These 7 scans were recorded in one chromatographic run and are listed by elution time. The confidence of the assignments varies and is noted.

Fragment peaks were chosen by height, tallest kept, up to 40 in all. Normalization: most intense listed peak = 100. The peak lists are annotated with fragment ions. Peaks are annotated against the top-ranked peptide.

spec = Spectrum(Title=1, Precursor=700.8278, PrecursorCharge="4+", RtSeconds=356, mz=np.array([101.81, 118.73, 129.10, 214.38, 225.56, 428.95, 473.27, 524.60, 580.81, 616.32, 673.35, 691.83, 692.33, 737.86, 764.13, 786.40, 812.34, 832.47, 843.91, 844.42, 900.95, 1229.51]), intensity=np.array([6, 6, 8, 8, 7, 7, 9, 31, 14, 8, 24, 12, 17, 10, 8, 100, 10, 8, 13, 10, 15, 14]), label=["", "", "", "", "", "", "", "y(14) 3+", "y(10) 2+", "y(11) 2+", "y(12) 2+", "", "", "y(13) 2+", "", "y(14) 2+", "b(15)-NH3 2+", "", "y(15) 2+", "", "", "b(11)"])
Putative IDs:
- ANKNNSENQNDPENAGSEGKEERLR (90%)
Monoisotopic mass: 2799.2768 Da; Error: +1.9 ppm; Bonds covered: 6 of 24; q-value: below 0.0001; From protein: NAD synthase (DEACI_2545, A0A8S0Y3A7); Position in protein: 2-26; Precursor neutral mass: 2799.282 Da; Residues the ladder does not order: A1-N10, G16-R25

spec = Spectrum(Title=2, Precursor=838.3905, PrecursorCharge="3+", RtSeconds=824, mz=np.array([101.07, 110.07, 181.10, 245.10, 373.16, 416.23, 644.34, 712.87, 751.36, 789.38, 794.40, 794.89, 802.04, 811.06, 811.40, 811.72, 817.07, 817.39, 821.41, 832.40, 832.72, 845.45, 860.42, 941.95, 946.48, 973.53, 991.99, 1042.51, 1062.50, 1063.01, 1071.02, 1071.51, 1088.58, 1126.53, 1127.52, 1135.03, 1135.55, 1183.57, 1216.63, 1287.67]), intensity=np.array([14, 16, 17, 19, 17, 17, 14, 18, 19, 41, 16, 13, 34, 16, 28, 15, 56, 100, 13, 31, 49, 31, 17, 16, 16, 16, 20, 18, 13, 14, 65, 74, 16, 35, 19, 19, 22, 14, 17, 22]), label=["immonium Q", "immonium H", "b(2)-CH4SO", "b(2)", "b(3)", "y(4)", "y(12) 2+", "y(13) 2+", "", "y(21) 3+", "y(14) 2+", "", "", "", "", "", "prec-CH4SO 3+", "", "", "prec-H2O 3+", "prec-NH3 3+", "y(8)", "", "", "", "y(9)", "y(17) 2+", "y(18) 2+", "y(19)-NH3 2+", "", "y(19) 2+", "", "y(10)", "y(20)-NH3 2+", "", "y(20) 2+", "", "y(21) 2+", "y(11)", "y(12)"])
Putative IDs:
- M(ox)PQGTTYMYHAQDKTLNTPGSR (99%)
Monoisotopic mass: 2512.1475 Da; Error: +0.9 ppm; Bonds covered: 13 of 21; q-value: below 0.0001; From protein: nitrate reductase (quinone) (DEACI_1355, A0A8S0WF62); Position in protein: 1147-1168; Precursor neutral mass: 2512.150 Da; Residues the ladder does not order: T6-M8, T15-T18, P19-R22

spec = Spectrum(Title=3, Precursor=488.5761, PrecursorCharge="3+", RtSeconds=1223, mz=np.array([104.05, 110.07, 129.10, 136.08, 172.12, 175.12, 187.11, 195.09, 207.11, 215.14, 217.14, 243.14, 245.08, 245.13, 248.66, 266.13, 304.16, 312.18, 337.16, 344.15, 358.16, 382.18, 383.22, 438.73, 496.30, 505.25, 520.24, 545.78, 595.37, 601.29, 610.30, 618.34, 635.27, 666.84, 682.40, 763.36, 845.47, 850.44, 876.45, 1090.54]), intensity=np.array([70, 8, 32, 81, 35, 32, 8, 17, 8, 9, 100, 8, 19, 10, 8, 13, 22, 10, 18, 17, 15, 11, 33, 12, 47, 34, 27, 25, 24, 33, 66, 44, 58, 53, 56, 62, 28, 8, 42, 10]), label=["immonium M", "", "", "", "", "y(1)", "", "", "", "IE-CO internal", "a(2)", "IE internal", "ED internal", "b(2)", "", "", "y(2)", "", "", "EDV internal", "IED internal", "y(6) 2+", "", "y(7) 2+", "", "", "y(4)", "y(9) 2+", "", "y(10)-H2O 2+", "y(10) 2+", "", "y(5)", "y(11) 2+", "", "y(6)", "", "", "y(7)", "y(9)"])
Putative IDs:
- MIEDVLKDSEER (99%)
Monoisotopic mass: 1462.6974 Da; Error: +6.2 ppm; Bonds covered: 9 of 11; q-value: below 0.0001; From protein: Ribosome-recycling factor (frr, A0A8S0WHA8); Position in protein: 1-12; Precursor neutral mass: 1462.706 Da; Residues the ladder does not order: D4-V5, S9-E10
Further peaks fit a co-eluting peptide: GHAAPALYSVLAHR [z=3] - b(2) 195.09, b(3) 266.13, y(2) 312.18, b(4) 337.16, y(3) 383.22, y(4) 496.30, b(6) 505.25, y(5) 595.37, b(7) 618.34, y(6) 682.40, y(7) 845.47

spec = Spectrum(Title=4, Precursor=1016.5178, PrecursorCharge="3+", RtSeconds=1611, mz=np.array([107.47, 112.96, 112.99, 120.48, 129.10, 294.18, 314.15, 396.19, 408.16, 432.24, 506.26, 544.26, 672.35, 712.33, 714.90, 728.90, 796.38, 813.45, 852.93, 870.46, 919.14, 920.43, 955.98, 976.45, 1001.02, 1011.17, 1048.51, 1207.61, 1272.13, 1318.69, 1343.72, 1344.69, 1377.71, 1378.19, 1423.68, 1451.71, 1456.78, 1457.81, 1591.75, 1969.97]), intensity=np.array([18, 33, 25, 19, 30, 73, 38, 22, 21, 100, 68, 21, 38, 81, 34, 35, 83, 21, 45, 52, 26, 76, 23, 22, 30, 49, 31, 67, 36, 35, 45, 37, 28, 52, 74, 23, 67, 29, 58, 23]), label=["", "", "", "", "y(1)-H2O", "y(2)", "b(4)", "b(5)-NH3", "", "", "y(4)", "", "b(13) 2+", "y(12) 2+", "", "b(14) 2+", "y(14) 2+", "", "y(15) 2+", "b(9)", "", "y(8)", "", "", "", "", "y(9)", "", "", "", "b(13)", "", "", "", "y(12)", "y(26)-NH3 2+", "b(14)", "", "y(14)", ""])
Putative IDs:
- AGGQVTKLDKVMDLPAPYDKPGMEPDFK (90%)
Monoisotopic mass: 3046.5144 Da; Error: +5.6 ppm; Bonds covered: 9 of 27; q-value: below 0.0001; From protein: 4Fe-4S ferredoxin-type, iron-sulphur binding domain protein (DEACI_2849, A0A8S0XC87); Position in protein: 15-42; Precursor neutral mass: 3046.532 Da; Residues the ladder does not order: A1-Q4, V5-D9, K10-D13, P15-A16, P17-D19, P21-E24, P25-D26, F27-K28

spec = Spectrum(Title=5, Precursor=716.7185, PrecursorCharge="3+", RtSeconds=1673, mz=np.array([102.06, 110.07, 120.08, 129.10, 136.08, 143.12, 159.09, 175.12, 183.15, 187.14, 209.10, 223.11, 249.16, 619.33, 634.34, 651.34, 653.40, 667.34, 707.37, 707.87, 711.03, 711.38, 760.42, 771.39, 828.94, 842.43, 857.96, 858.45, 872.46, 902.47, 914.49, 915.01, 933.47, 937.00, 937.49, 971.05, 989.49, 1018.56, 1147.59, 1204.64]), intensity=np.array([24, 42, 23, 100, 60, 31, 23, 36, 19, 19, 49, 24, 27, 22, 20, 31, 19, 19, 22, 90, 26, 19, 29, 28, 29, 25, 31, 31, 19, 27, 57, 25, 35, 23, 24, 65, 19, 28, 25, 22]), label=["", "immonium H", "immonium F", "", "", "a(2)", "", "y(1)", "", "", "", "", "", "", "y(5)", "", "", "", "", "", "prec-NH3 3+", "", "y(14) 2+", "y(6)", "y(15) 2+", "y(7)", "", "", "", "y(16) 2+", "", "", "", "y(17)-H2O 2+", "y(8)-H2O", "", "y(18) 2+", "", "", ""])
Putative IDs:
- GLSSFHGLIHGSLAHTMLNR (90%)
Monoisotopic mass: 2147.1058 Da; Error: +13.0 ppm; Bonds covered: 8 of 19; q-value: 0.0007; From protein: Universal stress protein (DEACI_0468, A0A8S0W6G9); Position in protein: 166-185; Precursor neutral mass: 2147.134 Da; Residues the ladder does not order: G1-L2, G7-L13, T16-N19

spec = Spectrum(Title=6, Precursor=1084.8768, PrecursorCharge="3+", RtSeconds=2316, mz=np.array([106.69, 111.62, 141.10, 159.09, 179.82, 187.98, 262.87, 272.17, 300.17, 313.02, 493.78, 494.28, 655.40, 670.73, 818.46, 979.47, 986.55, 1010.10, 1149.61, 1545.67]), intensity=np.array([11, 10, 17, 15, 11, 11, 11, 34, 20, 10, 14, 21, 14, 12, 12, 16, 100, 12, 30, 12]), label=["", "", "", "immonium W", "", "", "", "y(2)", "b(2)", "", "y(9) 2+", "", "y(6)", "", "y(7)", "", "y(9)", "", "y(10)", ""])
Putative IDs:
- IWTYKDGKPWYFLEEM(ox)YPAYGNLVPR (60%)
Precursor neutral mass: 3251.609 Da

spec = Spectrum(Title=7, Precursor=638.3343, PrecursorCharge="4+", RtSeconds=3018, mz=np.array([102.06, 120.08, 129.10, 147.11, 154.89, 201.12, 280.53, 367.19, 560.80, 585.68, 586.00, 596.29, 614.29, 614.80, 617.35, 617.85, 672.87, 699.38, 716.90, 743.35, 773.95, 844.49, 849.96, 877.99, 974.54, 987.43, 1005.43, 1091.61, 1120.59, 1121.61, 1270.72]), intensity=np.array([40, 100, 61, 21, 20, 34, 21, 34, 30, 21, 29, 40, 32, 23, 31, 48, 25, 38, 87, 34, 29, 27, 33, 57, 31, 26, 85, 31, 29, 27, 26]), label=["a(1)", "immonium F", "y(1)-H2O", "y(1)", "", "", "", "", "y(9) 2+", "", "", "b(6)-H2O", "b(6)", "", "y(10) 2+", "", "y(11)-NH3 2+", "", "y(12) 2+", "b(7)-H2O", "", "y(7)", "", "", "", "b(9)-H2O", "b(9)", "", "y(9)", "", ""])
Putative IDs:
- EARAEGFEDIAQLFEEVARIEK (90%)
Monoisotopic mass: 2549.2762 Da; Error: +12.5 ppm; Bonds covered: 7 of 21; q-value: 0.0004; From protein: Ferritin- like diiron domain protein (DEACI_0923, A0A8S0WWG6); Position in protein: 94-115; Precursor neutral mass: 2549.308 Da; Residues the ladder does not order: E1-G6, F7-D9, A11-Q12, F14-E15, E16-E21

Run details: The sample analysed here came from Acididesulfobacillus acetoxydans. The enzyme used for digestion was trypsin. Setup: Orbitrap Exploris 480, HCD.